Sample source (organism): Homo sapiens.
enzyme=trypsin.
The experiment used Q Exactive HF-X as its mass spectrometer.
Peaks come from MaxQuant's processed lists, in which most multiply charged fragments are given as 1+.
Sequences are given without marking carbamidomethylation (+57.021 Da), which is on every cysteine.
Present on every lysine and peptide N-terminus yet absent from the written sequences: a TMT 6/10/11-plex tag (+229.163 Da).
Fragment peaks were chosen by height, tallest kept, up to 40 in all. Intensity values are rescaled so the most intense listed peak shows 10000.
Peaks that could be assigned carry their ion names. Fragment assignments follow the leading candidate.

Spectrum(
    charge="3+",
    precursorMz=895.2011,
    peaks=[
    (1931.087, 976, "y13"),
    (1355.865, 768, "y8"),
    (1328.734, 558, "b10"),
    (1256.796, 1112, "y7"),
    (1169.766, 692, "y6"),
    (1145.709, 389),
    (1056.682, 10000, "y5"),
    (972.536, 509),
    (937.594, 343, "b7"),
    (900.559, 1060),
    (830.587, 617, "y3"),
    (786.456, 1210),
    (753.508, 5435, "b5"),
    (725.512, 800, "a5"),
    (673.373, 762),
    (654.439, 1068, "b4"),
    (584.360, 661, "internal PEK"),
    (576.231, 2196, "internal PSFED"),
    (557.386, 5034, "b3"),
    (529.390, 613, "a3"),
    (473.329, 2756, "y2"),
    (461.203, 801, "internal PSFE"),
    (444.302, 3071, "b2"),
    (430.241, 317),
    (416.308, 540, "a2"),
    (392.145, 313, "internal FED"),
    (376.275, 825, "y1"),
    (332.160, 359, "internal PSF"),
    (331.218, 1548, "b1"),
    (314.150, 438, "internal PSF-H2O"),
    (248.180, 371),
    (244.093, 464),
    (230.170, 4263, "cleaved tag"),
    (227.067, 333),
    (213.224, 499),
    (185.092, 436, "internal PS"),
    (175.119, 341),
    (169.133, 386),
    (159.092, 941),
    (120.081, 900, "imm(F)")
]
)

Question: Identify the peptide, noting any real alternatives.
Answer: TLLPVPSFEDVSIPEKPK
Confidence in the match: 0.99
Alternative assignments: none close

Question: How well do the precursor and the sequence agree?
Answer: The expected m/z is 895.2012, making the error -0.1 ppm.